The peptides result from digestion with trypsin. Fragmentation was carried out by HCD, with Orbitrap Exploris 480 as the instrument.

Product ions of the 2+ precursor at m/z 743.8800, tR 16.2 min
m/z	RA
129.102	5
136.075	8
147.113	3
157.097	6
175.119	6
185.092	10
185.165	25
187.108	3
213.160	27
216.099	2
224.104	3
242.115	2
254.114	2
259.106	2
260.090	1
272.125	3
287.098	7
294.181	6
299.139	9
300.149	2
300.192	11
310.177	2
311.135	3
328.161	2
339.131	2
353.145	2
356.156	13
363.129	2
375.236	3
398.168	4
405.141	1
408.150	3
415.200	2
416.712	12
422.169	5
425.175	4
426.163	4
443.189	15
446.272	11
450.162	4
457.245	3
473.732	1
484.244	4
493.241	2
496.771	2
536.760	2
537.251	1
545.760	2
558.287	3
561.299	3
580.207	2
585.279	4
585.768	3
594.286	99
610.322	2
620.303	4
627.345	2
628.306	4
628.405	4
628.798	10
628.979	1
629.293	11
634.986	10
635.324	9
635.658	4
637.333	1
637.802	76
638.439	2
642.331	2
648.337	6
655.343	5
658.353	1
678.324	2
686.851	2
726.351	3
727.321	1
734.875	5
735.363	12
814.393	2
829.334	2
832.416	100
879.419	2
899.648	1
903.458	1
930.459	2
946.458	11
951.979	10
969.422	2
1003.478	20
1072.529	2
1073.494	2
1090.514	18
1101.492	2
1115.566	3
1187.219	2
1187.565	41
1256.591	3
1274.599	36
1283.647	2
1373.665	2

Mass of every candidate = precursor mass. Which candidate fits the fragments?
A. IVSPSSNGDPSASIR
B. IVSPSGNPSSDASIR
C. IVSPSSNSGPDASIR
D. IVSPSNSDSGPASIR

B, sequence IVSPSGNPSSDASIR.

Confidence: high
Ion assignments: 832.42 -> y8, 594.29 -> y12²⁺, 637.80 -> y13²⁺, 1187.57 -> y12, 1274.60 -> y13, 213.16 -> b2, 185.17 -> a2, 1003.48 -> y10, 1090.51 -> y11, 356.16 -> int(PSGN), 416.71 -> y8²⁺, 735.36 -> y7, 629.29 -> y13-NH3²⁺, 300.19 -> b3, 446.27 -> y4, 946.46 -> y9, 628.80 -> y13-H2O²⁺, 185.09 -> int(SP), 648.34 -> y6, 157.10 -> int(SP-CO), 175.12 -> y1, 655.34 -> b7, 734.88 -> p-H2O²⁺, 585.28 -> y12-H2O²⁺, 561.30 -> y5, 272.13 -> int(SPS), 187.11 -> int(VS), 375.24 -> y3, 1256.59 -> y13-H2O, 224.10 -> int(PSG-H2O), 585.77 -> y12-NH3²⁺, 545.76 -> y11²⁺, 242.12 -> int(PSG), 1073.49 -> y11-NH3, 627.35 -> a7, 536.76 -> y11-H2O²⁺, 493.24 -> y10-H2O²⁺, 254.11 -> int(SPS-H2O), 1373.67 -> y14, 537.25 -> y11-NH3²⁺, 637.33 -> b7-H2O, 473.73 -> y9²⁺